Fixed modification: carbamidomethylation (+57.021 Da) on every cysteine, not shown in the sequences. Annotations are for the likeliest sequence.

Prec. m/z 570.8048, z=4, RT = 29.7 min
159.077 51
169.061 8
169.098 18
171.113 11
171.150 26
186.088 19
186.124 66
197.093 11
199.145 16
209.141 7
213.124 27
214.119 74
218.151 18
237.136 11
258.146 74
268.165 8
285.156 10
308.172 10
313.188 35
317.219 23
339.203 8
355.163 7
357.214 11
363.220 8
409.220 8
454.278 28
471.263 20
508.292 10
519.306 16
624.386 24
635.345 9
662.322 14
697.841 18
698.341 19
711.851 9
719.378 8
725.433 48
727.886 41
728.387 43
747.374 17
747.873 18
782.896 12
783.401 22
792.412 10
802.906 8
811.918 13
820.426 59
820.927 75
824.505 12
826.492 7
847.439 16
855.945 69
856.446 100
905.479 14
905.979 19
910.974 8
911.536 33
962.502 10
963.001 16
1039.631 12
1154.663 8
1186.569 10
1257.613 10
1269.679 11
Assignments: y17^2+i (856.446), y16^2+i (820.927), int. VN (214.119), b3 (258.146), y17^2 (855.945), int. VN-CO (186.124), y16^2 (820.426), b2 (159.077), y7 (725.433), y14^2+i (728.387), y14^2 (727.886), int. VVN (313.188), y9 (911.536), y4 (454.278), int. VV-CO (171.150), y6 (624.386), y3 (317.219), y15-NH3^2 (783.401), b5 (471.263), int. GQ (186.088), y18^2+i (905.979), y2 (218.151), y17-NH3^2 (847.439), y19^2+i (963.001), int. VV (199.145), y18^2 (905.479), y16-NH3^2 (811.918), y10 (1039.631), y8 (824.505), b4 (357.214), int. HV (237.136), y12 (1269.679), int. AV (171.113), int. GIH (308.172), y19^2 (962.502), int. NVA (285.156), y12^2 (635.345), y11 (1154.663), b4-H2O (339.203), y7^2 (363.220), y14-NH3^2 (719.378), int. TGIH (409.220), int. HV-CO (209.141)
Top candidate: SAVVNVAGQGQDDKSVTGIHVAK, confident, 99%
Modifications: none | Formula: C96H162N30O34 | Theoretical neutral mass: 2279.1870 Da | Error: +1.4 ppm | Explained intensity: 82% | Cleavages seen: 17 of 22 | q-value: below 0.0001 | Protein: Altered inheritance of mitochondria protein 24, mitochondrial (FUG_LOCUS356327, A0A2H3G1E1) | Species: Gibberella zeae | Neutral mass: 2279.190 Da | Residues whose order the peaks leave open: S1-A2, G8-Q9, G10-Q11, G18-I19, A22-K23

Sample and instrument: This sample is of Fusarium graminearum origin. Sample conditions: extract: stress granule-enriched fraction. Proteolysis was carried out with trypsin. Spectra were acquired on Q Exactive.